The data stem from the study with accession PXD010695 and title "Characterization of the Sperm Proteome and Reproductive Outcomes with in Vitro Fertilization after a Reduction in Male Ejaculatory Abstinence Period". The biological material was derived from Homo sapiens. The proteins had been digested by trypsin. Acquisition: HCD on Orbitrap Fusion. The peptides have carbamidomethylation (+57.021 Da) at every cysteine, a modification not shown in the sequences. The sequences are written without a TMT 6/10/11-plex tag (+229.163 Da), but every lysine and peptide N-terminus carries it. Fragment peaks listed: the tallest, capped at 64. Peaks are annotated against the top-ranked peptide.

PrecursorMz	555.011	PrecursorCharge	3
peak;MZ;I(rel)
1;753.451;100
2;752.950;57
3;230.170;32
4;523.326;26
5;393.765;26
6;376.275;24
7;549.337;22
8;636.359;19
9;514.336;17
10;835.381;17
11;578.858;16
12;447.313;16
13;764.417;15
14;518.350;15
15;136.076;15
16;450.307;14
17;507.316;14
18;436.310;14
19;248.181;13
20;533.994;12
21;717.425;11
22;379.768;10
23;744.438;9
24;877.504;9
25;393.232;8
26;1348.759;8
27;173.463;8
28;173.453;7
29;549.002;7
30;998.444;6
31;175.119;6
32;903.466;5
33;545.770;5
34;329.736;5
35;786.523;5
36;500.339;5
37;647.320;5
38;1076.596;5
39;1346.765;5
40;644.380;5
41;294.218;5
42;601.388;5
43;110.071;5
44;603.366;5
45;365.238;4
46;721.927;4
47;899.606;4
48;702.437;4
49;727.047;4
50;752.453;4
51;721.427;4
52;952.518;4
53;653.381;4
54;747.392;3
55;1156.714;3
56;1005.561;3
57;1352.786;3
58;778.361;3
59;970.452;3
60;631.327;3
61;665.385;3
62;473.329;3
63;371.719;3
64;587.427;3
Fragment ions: 376.28 y1 +K, 507.32 y2 +M, 636.36 y3 +E, 764.42 y4 +Q, 877.50 y5 +I, 1005.56 y6 +Q, 1076.60 y7 +A, 587.43 b1 +K, 294.22 b1(2+), 329.74 b2(2+) +A, 786.52 b3 +Q, 393.77 b3(2+), 899.61 b4 +I, 450.31 b4(2+), 514.34 b5(2+) +Q, 1156.71 b6 +E, 578.86 b6(2+), 644.38 b7(2+) +M, 747.39 y4-NH3, 549.00 precursor-H2O(3+), 549.34 precursor-NH3(3+), 230.17 whole tag
Peptide call: KAQIQEMK
Certainty: 99%
Mods: only the fixed ones; Elemental formula: C65[13C]12H134N15[15N]3O19S; Calculated mass: 1662.0107 Da; Explained intensity: 37%; From protein: Coiled-coil domain-containing protein 25 (CCDC25, Q86WR0); Observed mass: 1662.011 Da
Probable co-eluting peptide: DNSTMGYM(+15.99)AAK (3+), giving 447.31 y2, 518.35 y3, 647.32 b4, 665.39 y4, 778.36 b5, 835.38 b6, 998.44 b7